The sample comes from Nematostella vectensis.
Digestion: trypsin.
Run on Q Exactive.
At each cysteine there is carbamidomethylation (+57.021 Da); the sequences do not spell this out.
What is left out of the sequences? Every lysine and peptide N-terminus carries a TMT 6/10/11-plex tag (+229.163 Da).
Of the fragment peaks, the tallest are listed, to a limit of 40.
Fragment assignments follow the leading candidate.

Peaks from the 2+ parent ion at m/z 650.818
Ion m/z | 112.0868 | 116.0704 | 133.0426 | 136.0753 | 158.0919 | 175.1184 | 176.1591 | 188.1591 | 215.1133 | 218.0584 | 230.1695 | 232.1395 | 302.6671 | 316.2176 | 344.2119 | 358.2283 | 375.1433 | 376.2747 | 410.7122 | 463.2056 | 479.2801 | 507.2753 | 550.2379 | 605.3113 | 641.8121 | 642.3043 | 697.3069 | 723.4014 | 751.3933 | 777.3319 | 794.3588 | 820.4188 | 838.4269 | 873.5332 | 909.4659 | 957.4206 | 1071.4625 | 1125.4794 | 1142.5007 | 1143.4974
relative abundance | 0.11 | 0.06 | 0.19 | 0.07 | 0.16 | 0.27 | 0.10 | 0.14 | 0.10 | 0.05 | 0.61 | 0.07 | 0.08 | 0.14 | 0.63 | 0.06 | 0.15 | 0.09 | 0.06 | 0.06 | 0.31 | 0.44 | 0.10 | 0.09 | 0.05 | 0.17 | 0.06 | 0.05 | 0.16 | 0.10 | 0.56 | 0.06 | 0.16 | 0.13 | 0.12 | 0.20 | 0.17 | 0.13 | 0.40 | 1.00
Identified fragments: [(175.1184, "y1 +R"), (232.1395, "y2 +G"), (463.2056, "y4 +AC"), (550.2379, "y5 +S"), (697.3069, "y6 +F"), (794.3588, "y7 +P"), (957.4206, "y8 +Y"), (344.2119, "b1 +N"), (507.2753, "b2 +Y"), (751.3933, "b4 +PF"), (838.4269, "b5 +S"), (909.4659, "b6 +A"), (158.0919, "y1-NH3"), (215.1133, "y2-NH3"), (375.1433, "y3-NH3"), (777.3319, "y7-NH3"), (820.4188, "b5-H2O"), (316.2176, "a1"), (479.2801, "a2"), (723.4014, "a4"), (641.8121, "precursor-H2O^2"), (642.3043, "precursor-NH3^2"), (218.0584, "internal-CG"), (112.0868, "immonium R-NH3"), (133.0426, "immonium C(cam)"), (136.0753, "immonium Y"), (230.1695, "intact tag")]
Candidate: NYPFSACGR
Chance of being right: 99%
Other possibilities: none
Mods: only the fixed ones | Monoisotopic mass: 1299.6233 Da | Intensity explained: 67% | Backbone bonds with an ion: 8 of 8 | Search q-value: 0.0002 | Precursor neutral mass: 1299.621 Da